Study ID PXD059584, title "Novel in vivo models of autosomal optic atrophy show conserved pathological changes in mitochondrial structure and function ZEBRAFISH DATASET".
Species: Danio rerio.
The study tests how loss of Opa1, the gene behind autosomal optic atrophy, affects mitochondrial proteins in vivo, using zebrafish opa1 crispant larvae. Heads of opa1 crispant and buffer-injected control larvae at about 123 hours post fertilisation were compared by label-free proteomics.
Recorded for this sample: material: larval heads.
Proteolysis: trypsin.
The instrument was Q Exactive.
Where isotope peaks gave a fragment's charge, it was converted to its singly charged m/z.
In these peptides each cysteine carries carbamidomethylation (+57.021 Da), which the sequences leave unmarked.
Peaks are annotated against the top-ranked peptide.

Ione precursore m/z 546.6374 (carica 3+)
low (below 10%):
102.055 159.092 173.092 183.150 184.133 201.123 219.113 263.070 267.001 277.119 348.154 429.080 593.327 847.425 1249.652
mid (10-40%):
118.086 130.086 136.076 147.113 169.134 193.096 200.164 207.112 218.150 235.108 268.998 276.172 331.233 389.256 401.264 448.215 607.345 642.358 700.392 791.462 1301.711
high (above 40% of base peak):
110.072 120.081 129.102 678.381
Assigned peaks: 102.06 = Imm-E | 120.08 = Imm-F | 129.10 = y1-18 | 130.09 = y1-17 | 147.11 = y1 | 201.12 = y2-17 | 218.15 = y2 | 219.11 = internal AF | 263.07 = internal DM(+15.99) | 276.17 = b2 | 277.12 = internal FE | 331.23 = y3 | 348.15 = internal AFE | 389.26 = b3 | 607.35 = y5 | 678.38 = y6 | 700.39 = b6 | 791.46 = y7 | 847.43 = b7 | 1249.65 = y11
Potential peptides:
#1 FKLPVDM(+15.99)LAFELAK, probability 0.99
Elemental formula: C78H124N16O20S; Precursor mass error: +0.3 ppm; Explained intensity: 59%; Taxon: Danio rerio; Precursor neutral mass: 1636.890 Da